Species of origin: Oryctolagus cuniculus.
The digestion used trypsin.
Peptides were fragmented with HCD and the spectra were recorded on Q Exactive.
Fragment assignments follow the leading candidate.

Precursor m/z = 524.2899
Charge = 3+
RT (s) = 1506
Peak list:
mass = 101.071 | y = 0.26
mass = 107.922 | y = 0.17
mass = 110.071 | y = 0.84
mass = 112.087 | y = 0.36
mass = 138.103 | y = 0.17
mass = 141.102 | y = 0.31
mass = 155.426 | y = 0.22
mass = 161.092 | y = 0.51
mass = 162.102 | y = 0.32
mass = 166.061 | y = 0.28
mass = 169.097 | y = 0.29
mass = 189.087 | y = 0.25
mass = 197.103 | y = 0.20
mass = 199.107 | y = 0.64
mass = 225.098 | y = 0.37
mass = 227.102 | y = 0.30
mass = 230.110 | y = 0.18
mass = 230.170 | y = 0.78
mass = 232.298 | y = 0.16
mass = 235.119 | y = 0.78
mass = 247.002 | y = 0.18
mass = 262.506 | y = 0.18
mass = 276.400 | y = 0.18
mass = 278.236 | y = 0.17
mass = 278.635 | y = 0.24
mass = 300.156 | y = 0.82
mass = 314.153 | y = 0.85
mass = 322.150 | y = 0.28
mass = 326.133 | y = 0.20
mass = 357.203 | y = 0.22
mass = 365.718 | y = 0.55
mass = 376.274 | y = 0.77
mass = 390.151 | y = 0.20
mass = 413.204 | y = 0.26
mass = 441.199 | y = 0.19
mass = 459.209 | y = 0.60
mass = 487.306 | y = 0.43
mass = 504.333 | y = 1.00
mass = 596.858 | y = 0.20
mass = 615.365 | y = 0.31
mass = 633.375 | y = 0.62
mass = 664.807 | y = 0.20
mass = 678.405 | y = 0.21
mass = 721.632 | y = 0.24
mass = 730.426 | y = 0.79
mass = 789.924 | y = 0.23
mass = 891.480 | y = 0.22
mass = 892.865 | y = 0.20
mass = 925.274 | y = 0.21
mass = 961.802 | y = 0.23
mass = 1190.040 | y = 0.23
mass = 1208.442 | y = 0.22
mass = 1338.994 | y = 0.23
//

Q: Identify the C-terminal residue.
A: The residue is lysine (K).

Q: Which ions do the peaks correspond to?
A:
y2: 504.333
b6++: 314.153
immonium H: 110.071
y4: 730.426
cleaved tag: 230.170
b2: 235.119
y1: 376.274
internal TP: 199.107
y3: 633.375
b4: 459.209
y4++: 365.718
y2-NH3: 487.306
internal HS: 225.098
internal PA-CO: 141.102
y3-H2O: 615.365
internal PE: 227.102
internal PA: 169.097
b3: 322.150
immonium Q: 101.071
b5++: 278.635
y4-NH3++: 357.203
internal HS-CO: 197.103
b4-H2O: 441.199
b4++: 230.110

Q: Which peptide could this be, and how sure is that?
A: PHSHPALTPEQK(tmt) (near certain, 99%)

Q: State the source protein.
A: Fructose-bisphosphate aldolase A (ALDOA, P00883), residues 2 to 13.

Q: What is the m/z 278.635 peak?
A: m/z 278.635 corresponds to b5++, i.e. the first 5 residues (PHSHP), charge 2+.

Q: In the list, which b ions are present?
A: b2, b3, b4, b5 and b6.

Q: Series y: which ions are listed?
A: y1, y2, y3 and y4.